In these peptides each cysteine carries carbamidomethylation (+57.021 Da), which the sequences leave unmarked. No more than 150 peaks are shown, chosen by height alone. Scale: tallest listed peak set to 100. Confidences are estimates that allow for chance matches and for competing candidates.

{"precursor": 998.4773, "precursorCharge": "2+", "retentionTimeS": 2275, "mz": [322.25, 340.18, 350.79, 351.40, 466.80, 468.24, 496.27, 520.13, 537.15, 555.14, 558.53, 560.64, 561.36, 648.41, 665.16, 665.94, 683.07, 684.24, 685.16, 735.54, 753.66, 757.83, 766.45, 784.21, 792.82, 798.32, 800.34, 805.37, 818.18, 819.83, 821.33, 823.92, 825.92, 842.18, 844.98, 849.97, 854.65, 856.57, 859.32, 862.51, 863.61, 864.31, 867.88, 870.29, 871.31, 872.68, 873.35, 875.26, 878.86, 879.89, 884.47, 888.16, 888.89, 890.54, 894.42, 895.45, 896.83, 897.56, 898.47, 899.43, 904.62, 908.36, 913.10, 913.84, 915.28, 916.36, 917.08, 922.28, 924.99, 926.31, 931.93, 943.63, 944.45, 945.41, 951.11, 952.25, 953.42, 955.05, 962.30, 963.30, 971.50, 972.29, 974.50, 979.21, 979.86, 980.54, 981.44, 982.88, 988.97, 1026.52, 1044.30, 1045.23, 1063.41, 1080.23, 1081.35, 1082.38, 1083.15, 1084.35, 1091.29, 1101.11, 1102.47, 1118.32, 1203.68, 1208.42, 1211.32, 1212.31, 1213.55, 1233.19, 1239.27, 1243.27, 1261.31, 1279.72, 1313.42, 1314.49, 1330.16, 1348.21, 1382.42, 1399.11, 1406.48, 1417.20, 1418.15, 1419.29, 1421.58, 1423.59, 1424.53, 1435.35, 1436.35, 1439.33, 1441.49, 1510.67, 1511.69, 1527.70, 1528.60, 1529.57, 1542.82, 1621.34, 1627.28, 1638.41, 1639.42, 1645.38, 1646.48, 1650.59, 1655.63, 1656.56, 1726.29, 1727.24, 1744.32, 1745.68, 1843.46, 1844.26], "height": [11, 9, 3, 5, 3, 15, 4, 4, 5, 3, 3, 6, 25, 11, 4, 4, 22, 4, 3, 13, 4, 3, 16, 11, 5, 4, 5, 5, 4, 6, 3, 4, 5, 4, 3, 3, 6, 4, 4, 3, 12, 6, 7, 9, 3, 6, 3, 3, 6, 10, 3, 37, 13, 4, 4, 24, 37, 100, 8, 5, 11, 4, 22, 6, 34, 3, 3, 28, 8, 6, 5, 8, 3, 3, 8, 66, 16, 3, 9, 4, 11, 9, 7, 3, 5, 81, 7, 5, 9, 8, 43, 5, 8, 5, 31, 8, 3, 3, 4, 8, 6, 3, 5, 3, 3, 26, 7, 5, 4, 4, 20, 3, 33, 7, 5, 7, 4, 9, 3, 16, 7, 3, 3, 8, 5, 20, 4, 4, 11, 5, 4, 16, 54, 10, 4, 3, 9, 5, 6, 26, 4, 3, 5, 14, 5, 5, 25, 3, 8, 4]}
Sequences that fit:
1) AMHQSQTMEGCSSPIVVK[Label:13C(6)] (99%)
Mass error: +4.1 ppm; Intensity explained: 50%; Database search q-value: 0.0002; From protein: CUGBP Elav-like family member 2 (Celf2, Q9Z0H4); Neutral mass: 1994.940 Da; Order taken from the database: A1-M2, P14-I15
Fragment matches:
340.18: b3
537.15: b5-H2O
555.14: b5
561.36: y5
648.41: y6
665.16: b6-H2O
683.07: b6
684.24: b6 isotope
735.54: y7
784.21: b7
895.45: y8
897.56: y16 2+
915.28: b8
916.36: b8 isotope
922.28: b17 2+
952.25: y9
953.42: y9 isotope
1044.30: b9
1045.23: b9 isotope
1063.41: y10-H2O
1081.35: y10
1082.38: y10 isotope
1212.31: y11
1243.27: b11-H2O
1261.31: b11
1313.42: y12
1314.49: y12 isotope
1348.21: b12
1417.20: b13-H2O
1418.15: b13-H2O isotope
1423.59: y13-H2O
1435.35: b13
1436.35: b13 isotope
1441.49: y13
1528.60: y14
1529.57: y14 isotope
1645.38: b15
1646.48: b15 isotope
1656.56: y15
1744.32: b16

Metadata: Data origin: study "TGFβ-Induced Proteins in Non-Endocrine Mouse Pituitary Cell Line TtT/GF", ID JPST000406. The sample was obtained from Mus musculus. The sample: strain: TtT/GF; material: cultured cells; silac mix: vehicle (light) and SB431542 TGFβ receptor I inhibitor (heavy); fraction: fraction 15. Protein digestion was performed with trypsin. Which instrument? LTQ Orbitrap. Fragment tolerance: 0.5 m/z.